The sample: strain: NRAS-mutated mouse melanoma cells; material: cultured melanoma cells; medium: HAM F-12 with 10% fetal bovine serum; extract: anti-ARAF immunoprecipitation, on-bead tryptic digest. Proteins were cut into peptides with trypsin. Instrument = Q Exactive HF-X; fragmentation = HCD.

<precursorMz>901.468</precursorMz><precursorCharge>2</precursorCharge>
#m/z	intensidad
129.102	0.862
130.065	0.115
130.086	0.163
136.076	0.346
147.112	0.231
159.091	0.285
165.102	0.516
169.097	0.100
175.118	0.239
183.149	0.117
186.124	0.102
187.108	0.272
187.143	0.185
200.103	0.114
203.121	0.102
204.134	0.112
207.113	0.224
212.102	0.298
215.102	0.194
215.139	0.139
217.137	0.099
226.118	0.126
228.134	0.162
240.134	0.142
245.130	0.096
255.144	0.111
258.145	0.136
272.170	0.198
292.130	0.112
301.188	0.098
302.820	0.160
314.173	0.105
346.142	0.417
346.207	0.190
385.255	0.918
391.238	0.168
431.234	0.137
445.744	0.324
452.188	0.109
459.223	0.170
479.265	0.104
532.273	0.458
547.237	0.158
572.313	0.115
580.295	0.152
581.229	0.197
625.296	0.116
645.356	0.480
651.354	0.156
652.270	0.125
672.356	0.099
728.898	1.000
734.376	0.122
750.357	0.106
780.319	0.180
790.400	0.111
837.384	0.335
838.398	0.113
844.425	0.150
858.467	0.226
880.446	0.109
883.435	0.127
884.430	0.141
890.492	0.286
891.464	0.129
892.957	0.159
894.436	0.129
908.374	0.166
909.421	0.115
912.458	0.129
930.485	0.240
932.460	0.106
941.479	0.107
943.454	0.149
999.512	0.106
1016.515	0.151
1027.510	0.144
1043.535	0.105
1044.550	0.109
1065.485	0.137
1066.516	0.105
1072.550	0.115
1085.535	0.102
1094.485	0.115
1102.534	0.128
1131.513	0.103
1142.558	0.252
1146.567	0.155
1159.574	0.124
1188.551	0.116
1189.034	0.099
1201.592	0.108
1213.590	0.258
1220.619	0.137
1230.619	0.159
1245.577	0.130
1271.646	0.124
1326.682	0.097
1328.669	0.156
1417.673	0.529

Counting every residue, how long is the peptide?
Peptide length = 16 residues.

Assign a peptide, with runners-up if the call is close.
MVDLLAGPDAYRDLPR - 0.99

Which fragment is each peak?
136.076: Y immonium, 175.118: y1, 203.121: a2, 226.118: internal-AGP, 255.144: y2-NH3, 272.170: y2, 346.142: b3, 385.255: y3, 431.234: a4, 459.223: b4, 572.313: b5, 580.295: y10(2+), 672.356: y12(2+), 728.898: y13(2+), 890.492: y7, 892.957: prec-NH3(2+), 894.436: b9-H2O, 912.458: b9, 1085.535: y9-NH3, 1142.558: y10-NH3, 1159.574: y10, 1213.590: y11-NH3, 1230.619: y11, 1326.682: y12-NH3, 1417.673: b13

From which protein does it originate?
Mitochondrial tRNA methylthiotransferase CDK5RAP1 (Cdk5rap1, Q8BTW8), residues 197 to 212.